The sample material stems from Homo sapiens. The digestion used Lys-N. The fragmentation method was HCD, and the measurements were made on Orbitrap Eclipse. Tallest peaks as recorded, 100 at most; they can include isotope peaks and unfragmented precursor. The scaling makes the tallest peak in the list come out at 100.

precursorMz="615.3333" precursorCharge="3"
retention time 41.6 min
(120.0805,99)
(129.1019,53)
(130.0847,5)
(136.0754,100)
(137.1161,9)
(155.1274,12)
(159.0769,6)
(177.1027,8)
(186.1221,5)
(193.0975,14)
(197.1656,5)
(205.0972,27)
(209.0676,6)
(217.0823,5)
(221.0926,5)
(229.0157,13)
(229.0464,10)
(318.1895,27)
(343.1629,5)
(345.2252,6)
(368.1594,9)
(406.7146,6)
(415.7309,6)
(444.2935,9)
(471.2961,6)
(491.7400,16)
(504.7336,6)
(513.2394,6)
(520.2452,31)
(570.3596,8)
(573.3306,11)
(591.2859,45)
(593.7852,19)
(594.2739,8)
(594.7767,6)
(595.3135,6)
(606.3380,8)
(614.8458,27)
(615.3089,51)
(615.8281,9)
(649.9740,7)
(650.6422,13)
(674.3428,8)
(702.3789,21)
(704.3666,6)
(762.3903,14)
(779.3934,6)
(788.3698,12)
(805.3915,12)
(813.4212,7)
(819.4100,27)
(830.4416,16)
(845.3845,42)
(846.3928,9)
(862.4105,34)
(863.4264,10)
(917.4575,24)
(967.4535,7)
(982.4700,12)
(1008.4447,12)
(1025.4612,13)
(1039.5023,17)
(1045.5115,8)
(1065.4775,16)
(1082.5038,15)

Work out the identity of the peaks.
345.2252 y(3) | 444.2935 y(4) | 573.3306 y(5) | 702.3789 y(6) | 830.4416 y(7) | 917.4575 y(8) | 1045.5115 y(9) | 471.2961 b(4) | 570.3596 b(5) | 813.4212 y(7)-NH3 | 406.7146 y(7)-H2O++ | 120.0805 b(2)-H2O++

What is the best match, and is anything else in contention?
1. KQLTVTQQSQEEVARV (99%)

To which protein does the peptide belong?
Huntingtin-interacting protein 1-related protein (HIP1R, O75146), residues 473 to 488.

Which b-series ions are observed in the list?
b4 and b5.

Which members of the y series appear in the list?
y3, y4, y5, y6, y7, y8 and y9.